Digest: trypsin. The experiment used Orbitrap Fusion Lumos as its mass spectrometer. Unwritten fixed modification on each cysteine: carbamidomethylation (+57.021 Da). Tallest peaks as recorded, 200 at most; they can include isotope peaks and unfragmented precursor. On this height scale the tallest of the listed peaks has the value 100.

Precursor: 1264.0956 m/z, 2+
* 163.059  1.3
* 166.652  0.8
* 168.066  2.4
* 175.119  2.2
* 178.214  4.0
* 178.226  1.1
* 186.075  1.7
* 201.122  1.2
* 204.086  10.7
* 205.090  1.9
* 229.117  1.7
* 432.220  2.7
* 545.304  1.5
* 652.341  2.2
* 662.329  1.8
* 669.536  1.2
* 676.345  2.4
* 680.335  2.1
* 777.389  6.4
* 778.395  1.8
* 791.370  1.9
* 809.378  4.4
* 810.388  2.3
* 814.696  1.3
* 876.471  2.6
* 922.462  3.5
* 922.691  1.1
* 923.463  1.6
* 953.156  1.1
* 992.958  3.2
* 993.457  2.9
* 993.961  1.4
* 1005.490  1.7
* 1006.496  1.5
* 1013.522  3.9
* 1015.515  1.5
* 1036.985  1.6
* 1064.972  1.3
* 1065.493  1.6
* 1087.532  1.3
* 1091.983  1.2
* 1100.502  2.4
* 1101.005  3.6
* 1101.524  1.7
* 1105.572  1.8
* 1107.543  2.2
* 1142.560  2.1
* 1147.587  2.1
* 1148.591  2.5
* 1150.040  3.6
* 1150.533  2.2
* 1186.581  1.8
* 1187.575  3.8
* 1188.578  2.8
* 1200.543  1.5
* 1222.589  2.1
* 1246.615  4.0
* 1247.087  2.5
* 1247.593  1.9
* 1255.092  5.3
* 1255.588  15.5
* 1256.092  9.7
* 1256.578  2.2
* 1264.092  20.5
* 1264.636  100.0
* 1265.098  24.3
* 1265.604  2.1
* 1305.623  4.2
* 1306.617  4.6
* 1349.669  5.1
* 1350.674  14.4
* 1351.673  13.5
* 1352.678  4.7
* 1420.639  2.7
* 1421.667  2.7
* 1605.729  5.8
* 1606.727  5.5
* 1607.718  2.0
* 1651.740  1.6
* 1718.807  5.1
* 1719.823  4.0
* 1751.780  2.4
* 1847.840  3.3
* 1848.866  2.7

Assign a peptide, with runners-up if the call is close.
EVVAGSHELGQDYEHVTMLQER (prob. 99%)

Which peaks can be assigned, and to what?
[(175.119, "y1"), (201.122, "a2"), (229.117, "b2"), (432.220, "y3"), (545.304, "y4"), (652.341, "a7"), (662.329, "b7-H2O"), (676.345, "y5"), (680.335, "b7"), (777.389, "y6"), (778.395, "y6 M+1"), (791.370, "b8-H2O"), (809.378, "b8"), (810.388, "b8 M+1"), (876.471, "y7"), (922.462, "b9"), (923.463, "b9 M+1"), (992.958, "y16++"), (993.457, "y16++ M+1"), (993.961, "y16++ M+2"), (1013.522, "y8"), (1064.972, "y18++"), (1091.983, "y19-NH3++"), (1100.502, "y19++"), (1101.005, "y19++ M+1"), (1107.543, "b11"), (1142.560, "y9"), (1150.040, "y20++"), (1150.533, "y20++ M+1"), (1255.092, "precursor-H2O++"), (1255.588, "precursor-NH3++"), (1256.092, "precursor-NH3++ M+1"), (1264.092, "precursor++"), (1305.623, "y10"), (1306.617, "y10 M+1"), (1420.639, "y11"), (1605.729, "y13"), (1606.727, "y13 M+1"), (1607.718, "y13 M+2"), (1651.740, "b15"), (1718.807, "y14"), (1719.823, "y14 M+1"), (1847.840, "y15")]